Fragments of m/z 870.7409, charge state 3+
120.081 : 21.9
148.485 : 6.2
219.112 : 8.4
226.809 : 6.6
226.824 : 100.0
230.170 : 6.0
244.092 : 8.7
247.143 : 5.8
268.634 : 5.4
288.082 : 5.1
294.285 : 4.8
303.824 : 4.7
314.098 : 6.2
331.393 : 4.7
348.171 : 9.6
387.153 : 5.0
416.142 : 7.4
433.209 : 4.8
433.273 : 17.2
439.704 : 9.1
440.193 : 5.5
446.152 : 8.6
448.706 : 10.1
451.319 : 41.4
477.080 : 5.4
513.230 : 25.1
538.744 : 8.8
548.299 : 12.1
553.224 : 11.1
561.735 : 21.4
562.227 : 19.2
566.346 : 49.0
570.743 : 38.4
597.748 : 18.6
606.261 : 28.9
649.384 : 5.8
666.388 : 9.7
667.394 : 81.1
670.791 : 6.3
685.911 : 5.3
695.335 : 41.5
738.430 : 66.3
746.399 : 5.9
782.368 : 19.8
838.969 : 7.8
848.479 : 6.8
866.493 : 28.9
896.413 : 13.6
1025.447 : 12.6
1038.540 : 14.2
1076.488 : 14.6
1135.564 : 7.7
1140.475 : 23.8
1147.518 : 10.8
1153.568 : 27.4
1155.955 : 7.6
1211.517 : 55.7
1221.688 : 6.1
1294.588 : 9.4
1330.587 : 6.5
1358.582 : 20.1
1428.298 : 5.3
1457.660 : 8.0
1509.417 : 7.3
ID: (tmtpro)-QDM(ox)SNEDAFVDGDGAATDK(tmtpro) (secure)
Molecular formula: C95[13C]14H170N24[15N]4O43S
Monoisotopic mass: 2609.2048 Da
Matched intensity: 61%
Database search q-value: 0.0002
Protein's organism: Bdellovibrio bacteriovorus
Peak labels: 451.319 (y1); 566.346 (y2); 667.394 (y3); 738.430 (y4); 866.493 (y6); 1038.540 (y8); 1153.568 (y9); 433.273 (b1); 548.299 (b2); 695.335 (b3); 782.368 (b4); 896.413 (b5); 1025.447 (b6); 1140.475 (b7); 1211.517 (b8); 1358.582 (b9); 1457.660 (b10); 649.384 (y3-18); 848.479 (y6-18); 1135.564 (y9-18); 1076.488 (b7-64); 1147.518 (b8-64); 1294.588 (b9-64); 1330.587 (a9); 219.112 (internal AF); 244.092 (internal NE); 247.143 (internal FV); 288.082 (internal DGD); 387.153 (internal VDGD); 433.209 (internal DAFV); 446.152 (internal SNED); 120.081 (F immonium)

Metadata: The sample analysed here came from Bdellovibrio bacteriovorus HD100. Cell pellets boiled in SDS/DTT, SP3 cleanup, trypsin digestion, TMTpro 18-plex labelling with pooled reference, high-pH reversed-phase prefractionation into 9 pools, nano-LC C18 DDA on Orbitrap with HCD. Sample details: strain: HD100 and K-12 MG1655; material: cell pellet; genotype: wild type; medium: Ca/HEPES buffer. Protein cleavage by trypsin. Data were collected on Orbitrap Fusion Lumos.